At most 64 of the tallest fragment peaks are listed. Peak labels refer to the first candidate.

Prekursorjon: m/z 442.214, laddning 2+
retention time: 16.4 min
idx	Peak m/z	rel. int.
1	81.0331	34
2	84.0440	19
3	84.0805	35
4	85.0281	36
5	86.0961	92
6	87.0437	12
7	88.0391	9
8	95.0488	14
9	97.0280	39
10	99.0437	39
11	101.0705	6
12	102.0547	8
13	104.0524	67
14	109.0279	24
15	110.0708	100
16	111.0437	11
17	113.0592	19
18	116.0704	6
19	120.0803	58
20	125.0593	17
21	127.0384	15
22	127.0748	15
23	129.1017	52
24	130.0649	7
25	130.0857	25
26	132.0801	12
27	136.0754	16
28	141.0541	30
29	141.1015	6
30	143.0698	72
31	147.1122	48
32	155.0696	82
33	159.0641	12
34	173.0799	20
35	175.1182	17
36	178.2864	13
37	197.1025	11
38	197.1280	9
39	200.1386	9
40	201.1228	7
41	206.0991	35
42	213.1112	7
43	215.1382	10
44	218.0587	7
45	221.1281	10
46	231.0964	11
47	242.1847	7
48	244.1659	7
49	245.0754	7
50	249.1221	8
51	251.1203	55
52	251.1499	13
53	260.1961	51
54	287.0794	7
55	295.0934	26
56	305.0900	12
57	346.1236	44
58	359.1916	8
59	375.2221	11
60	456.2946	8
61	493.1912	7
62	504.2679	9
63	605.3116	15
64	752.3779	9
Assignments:
* 147.1122 = y(1) +K
* 260.1961 = y(2) +L
* 375.2221 = y(3) +D
* 504.2679 = y(4) +E
* 605.3116 = y(5) +T
* 752.3779 = y(6) +F
* 129.1017 = y(1)-H2O
* 130.0857 = y(1)-NH3
* 242.1847 = y(2)-H2O
* 251.1203 = a(2)
* 346.1236 = int(TED)
* 493.1912 = int(FTED)
* 84.0440 = E-H2O immonium
* 84.0805 = K-NH3 immonium
* 86.0961 = L/I immonium
* 88.0391 = D immonium
* 102.0547 = E immonium
* 104.0524 = M immonium
* 120.0803 = F immonium
Best match: MFTEDLK
Confidence: 95%
Modifications: none
Theoretical neutral mass: 882.4157 Da
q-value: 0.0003
From protein: Cathepsin B (CTSB, P07858)
Species: Homo sapiens
Observed mass: 882.413 Da
Specificity: one end was not made by the enzyme

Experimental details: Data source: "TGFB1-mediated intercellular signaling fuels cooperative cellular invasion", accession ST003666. Sample organism: Homo sapiens. Sample details: material: conditioned medium; strain: follower subpopulation. Digestion: trypsin. Spectra from Thermo Orbitrap Fusion Lumos Tribrid, fragmentation method HCD.